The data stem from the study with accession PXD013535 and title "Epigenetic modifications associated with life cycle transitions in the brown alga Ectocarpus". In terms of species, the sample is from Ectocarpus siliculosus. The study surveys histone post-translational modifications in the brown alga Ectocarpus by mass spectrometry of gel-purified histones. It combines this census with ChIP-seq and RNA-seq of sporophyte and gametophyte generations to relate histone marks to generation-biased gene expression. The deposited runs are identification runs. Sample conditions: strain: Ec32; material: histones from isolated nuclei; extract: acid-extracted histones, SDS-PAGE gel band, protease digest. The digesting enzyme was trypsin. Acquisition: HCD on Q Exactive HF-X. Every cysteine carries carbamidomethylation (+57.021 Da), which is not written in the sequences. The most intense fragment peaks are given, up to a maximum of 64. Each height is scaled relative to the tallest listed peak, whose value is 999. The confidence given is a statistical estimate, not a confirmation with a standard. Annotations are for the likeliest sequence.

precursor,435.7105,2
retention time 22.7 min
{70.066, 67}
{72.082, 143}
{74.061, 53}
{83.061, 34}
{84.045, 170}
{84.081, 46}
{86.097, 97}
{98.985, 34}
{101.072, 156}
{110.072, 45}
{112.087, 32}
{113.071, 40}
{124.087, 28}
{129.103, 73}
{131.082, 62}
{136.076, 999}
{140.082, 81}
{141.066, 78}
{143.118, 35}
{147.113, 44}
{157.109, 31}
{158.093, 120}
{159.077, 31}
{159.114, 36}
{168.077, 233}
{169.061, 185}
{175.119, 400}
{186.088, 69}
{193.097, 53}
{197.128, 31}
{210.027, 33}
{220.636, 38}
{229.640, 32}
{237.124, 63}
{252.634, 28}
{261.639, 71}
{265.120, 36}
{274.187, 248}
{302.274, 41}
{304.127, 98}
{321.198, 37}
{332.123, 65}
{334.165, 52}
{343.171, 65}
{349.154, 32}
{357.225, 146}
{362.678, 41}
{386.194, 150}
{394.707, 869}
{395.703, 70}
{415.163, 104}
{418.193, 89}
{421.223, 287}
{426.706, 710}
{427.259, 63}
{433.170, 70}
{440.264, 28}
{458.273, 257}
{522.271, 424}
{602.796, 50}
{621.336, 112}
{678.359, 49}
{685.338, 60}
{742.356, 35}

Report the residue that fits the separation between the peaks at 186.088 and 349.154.
Gap 163.066: tyrosine (Y), residue mass 163.063.

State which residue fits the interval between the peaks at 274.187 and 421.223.
The two peaks differ by 147.036; this matches methionine (M) with oxidation, residue mass 147.035.

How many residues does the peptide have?
Number of residues: 7.

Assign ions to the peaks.
imm. V at 72.082; imm. T at 74.061; imm. Q-NH3 at 84.045; a1 at 101.072; imm. R-NH3 at 112.087; imm. Y at 136.076; y1-H2O at 157.109; a2 at 158.093; b2-H2O at 168.077; b2-NH3 at 169.061; y1 at 175.119; b2 at 186.088; y4-CH4SO²⁺ at 229.640; internal-YT-CO at 237.124; y4-H2O²⁺ at 252.634; y4²⁺ at 261.639; internal-YT at 265.120; y2 at 274.187; b3-NH3 at 332.123; y5-H2O²⁺ at 334.165; y5²⁺ at 343.171; b3 at 349.154; y3-CH4SO at 357.225; y6-H2O²⁺ at 362.678; y3 at 421.223; prec-H2O²⁺ at 426.706; b4-NH3 at 433.170; y4-CH4SO at 458.273; y4 at 522.271; y5-CH4SO at 621.336; y6-CH4SO at 678.359; y5 at 685.338; y6 at 742.356

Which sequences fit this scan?
QGYTM[Oxidation]VR (prob. 99%)

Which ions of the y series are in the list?
y1, y2, y3, y4, y5 and y6.

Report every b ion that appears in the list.
b2 and b3.

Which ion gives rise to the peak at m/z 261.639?
m/z 261.639 corresponds to y4²⁺, i.e. the last 4 residues (TMVR), charge 2+.

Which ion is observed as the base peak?
The peak at m/z 136.076 is imm. Y: the immonium ion of tyrosine.